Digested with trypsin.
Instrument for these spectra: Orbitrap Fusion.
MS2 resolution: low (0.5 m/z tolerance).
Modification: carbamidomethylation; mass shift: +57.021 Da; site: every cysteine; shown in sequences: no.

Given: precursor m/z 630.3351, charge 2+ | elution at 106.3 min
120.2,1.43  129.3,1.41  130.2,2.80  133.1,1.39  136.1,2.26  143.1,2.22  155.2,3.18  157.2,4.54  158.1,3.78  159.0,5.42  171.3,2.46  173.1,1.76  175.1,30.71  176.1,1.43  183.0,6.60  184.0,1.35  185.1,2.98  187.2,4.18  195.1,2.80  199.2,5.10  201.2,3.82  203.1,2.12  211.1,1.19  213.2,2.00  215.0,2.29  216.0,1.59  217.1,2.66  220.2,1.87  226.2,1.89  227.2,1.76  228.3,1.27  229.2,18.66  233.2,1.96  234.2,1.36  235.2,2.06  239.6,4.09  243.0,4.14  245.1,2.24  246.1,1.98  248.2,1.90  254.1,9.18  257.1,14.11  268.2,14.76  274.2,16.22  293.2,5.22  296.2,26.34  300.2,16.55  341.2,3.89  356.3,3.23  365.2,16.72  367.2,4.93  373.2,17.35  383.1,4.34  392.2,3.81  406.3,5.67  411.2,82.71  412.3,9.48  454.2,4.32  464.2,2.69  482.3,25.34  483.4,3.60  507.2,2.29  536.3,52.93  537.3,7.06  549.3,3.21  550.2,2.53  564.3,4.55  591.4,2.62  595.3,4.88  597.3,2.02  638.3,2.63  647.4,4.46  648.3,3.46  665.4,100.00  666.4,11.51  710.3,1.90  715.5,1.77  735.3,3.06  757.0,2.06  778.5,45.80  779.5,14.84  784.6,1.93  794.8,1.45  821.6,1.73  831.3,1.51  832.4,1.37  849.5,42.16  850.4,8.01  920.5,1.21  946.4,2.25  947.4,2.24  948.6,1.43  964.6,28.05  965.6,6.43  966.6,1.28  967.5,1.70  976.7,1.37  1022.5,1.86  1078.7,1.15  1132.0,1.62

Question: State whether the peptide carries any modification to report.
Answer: Yes. To report: cyclisation to pyroglutamate on the N-terminus.

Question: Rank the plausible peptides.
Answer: {"(pyro)-QALDAIEYVVR": "99%"}

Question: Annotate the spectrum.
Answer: 136.1: Y immonium | 155.2: a2 | 157.2: y1-18 | 175.1: y1 | 183.0: b2 | 257.1: y2-17 | 268.2: a3 | 274.2: y2 | 296.2: b3 | 356.3: y3-17 | 373.2: y3 | 411.2: b4 | 412.3: b4 M+1 | 454.2: a5 | 464.2: b5-18 | 482.3: b5 | 483.4: b5 M+1 | 536.3: y4 | 537.3: y4 M+1 | 595.3: b6 | 647.4: y5-18 | 665.4: y5 | 666.4: y5 M+1 | 778.5: y6 | 779.5: y6 M+1 | 849.5: y7 | 850.4: y7 M+1 | 946.4: y8-18 | 964.6: y8 | 965.6: y8 M+1